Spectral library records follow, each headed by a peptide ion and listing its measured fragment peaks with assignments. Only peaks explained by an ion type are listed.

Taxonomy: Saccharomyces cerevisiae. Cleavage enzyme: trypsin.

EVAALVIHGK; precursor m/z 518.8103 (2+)
211.105:14 [b2-H2O]
229.118:12 [b2]
282.142:37 [b3-H2O]
300.154:9 [b3]
341.191:46 [y3]
353.182:9 [b4-H2O]
355.236:11 [internal VAAL]
369.233:23 [y7^2+]
404.755:6 [y8^2+]
454.277:47 [y4]
484.274:6 [b5]
509.803:7 [precursor-H2O^2+]
553.342:27 [y5]
666.425:76 [y6]
737.466:23 [y7]
808.502:100 [y8]
890.512:4 [b9]
Match confidence: 99%

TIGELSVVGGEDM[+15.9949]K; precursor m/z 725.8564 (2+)
294.143:67 [y2]
300.155:54 [internal IGE]
401.203:90 [b4]
590.280:38 [y11^2+]
652.263:96 [y6]
751.327:94 [y7]
850.391:77 [y8]
937.427:100 [y9]
Match confidence: 99%

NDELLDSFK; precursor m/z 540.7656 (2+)
229.116:7 [internal LD]
342.086:12 [b3-NH3]
350.132:7 [internal DSF]
359.116:25 [b3]
381.207:18 [y3]
478.234:7 [y4-H2O]
496.240:59 [y4]
609.321:100 [y5]
722.405:96 [y6]
833.433:21 [y7-H2O]
851.448:48 [y7]
Match confidence: 99%

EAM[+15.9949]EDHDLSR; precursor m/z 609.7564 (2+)
262.150:2 [y2]
284.123:3 [b3-CH4SO]
330.107:5 [b3-H2O]
375.238:4 [y3]
436.200:2 [y7^2+]
490.263:5 [y4]
509.715:8 [y8^2+]
513.232:3 [y9-CH4SO^2+]
545.233:3 [y9^2+]
577.758:14 [precursor-CH4SO^2+]
600.748:29 [precursor-H2O^2+]
627.325:2 [y5]
742.344:6 [y6]
853.386:2 [y7-H2O]
871.385:7 [y7]
954.422:1 [y8-CH4SO]
1218.503:100 [precursor]
Match confidence: 99%